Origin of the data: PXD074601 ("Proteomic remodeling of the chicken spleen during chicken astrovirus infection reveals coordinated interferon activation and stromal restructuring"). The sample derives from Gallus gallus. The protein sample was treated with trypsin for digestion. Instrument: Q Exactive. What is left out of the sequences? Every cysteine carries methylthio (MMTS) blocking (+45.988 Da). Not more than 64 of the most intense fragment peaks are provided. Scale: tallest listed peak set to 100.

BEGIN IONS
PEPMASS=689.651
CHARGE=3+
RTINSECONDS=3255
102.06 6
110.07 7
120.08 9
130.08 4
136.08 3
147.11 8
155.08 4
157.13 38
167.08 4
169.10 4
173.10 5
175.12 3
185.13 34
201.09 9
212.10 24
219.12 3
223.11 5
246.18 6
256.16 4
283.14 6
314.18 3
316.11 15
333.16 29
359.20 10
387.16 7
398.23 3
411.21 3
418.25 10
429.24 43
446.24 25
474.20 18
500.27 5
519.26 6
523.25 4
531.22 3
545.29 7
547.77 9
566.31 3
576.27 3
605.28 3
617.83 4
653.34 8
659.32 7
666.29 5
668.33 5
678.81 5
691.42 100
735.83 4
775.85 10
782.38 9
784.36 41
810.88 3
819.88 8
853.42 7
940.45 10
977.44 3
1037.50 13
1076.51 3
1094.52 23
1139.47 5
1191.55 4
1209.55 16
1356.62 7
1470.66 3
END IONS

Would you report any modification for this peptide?
The answer is no.

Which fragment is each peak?
y1 +K: 147.11
y4 +PGQ: 429.24
y5 +H: 566.31
y6 +S: 653.34
y7 +E: 782.38
y8 +A: 853.42
y9 +S: 940.45
y10 +P: 1037.50
y10^2: 519.26
y11 +G: 1094.52
y11^2: 547.77
y12 +D: 1209.55
y12^2: 605.28
y13 +F: 1356.62
y13^2: 678.81
y14 +N: 1470.66
y14^2: 735.83
y15^2 +P: 784.36
y16^2 +A: 819.88
y19^2 +AED: 977.44
b2 +LA: 185.13
y11-H2O: 1076.51
y12-H2O: 1191.55
y15-NH3^2: 775.85
y16-H2O^2: 810.88
a2: 157.13
PN internal: 212.10
APN internal: 283.14
AED internal: 316.11
PNFD internal: 474.20
PNFDG internal: 531.22
Imm-E: 102.06
Imm-H: 110.07
Imm-F: 120.08

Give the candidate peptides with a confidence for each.
1. LAEDAPNFDGPSAESHPGQK | 99%

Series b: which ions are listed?
b2.